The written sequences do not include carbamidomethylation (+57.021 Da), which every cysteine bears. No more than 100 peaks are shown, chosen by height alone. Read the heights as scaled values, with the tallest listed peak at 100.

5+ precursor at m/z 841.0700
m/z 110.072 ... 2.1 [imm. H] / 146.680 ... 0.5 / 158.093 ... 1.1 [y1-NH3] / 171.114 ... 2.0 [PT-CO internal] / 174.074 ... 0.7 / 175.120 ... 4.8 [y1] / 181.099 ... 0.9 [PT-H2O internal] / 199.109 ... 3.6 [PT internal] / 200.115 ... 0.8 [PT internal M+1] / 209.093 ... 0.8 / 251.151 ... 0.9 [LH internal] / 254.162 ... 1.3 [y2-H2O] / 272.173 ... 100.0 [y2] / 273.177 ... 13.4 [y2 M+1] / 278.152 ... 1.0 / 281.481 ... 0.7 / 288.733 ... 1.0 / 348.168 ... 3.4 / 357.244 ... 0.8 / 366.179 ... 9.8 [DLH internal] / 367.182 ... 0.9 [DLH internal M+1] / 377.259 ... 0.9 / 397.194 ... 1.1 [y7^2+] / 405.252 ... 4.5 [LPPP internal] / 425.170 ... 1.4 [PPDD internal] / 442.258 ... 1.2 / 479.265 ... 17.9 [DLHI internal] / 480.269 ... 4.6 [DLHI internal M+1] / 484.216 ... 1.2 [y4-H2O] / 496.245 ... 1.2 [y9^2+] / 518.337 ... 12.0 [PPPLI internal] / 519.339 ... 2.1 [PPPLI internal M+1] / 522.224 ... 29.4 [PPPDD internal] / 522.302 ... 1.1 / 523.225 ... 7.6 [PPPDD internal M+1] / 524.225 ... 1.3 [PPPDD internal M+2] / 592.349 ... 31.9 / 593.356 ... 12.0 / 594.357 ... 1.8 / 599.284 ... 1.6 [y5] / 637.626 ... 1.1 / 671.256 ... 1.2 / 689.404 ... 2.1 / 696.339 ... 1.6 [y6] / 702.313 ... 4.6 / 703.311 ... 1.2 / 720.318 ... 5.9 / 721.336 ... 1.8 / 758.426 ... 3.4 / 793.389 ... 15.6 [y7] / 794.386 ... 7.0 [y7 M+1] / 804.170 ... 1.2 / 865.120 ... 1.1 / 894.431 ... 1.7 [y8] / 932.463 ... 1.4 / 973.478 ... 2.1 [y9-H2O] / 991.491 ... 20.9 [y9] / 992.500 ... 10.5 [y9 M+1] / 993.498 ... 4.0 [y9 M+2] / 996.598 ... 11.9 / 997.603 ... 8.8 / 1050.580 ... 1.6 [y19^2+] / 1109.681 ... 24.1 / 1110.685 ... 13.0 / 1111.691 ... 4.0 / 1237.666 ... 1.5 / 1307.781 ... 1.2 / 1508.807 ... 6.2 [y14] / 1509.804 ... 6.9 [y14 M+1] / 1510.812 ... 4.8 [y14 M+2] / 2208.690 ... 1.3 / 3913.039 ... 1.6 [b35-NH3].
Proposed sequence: LKEFFRGGEVTRPLEVSRDLHILPPPLIPTPPPDDPR (prob. 90%)
Mods: none | Monoisotopic mass: 4200.2848 Da | Mass error: +6.9 ppm | Share of listed intensity explained: 68% | From protein: Sorting nexin-15 (SNX15, Q9NRS6) | Protein positions: 119-155 | Measured neutral mass: 4200.314 Da | Order not shown by the fragments: L1-R18, D19-L23, P24-I28, P33-D35

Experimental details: The sample was prepared from Homo sapiens. The data were collected using HCD fragmentation.